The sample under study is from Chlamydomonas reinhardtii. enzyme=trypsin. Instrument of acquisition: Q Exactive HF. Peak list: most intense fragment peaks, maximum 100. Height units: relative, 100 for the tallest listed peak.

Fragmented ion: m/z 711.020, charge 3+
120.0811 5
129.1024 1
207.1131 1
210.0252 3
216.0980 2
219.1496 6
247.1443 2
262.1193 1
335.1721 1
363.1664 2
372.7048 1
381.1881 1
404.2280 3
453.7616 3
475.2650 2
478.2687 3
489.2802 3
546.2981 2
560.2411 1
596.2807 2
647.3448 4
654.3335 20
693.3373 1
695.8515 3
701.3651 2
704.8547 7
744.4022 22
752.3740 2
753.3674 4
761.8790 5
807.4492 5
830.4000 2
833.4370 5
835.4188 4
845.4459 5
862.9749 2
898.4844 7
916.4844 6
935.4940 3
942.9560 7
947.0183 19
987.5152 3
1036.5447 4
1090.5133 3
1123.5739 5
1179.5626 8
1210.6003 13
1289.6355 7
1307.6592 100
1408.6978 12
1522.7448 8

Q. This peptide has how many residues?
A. A total of 20 residues.

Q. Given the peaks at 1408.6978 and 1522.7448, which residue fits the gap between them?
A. Here the gap is 114.0470, a match for asparagine (N) with its residue mass of 114.0429.

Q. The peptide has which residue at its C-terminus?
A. Lysine, symbol K.

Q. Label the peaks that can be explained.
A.
478.2687	y4
935.4940	y8
1036.5447	y9
1123.5739	y10
1210.6003	y11
1307.6592	y12
654.3335	y12²⁺
1408.6978	y13
704.8547	y13²⁺
1522.7448	y14
761.8790	y14²⁺
835.4188	y15²⁺
942.9560	y18²⁺
247.1443	b2
129.1024	y1-H2O
1289.6355	y12-H2O
695.8515	y13-H2O²⁺
753.3674	y14-NH3²⁺
219.1496	a2
216.0980	int(NT)
262.1193	int(FN)
363.1664	int(FNT)
120.0811	imm F

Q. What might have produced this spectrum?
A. VFSGAFNTPSSTTAREPYAK - 99%
Probable co-eluting peptide: FSPASGRPGLAVAATPTAAAASR, charge 3, m/z 709.71; its peaks: y4 404.2280, y5 475.2650, y6 546.2981, y7 647.3448, y8 744.4022, y9 845.4459, y10 916.4844, y11 987.5152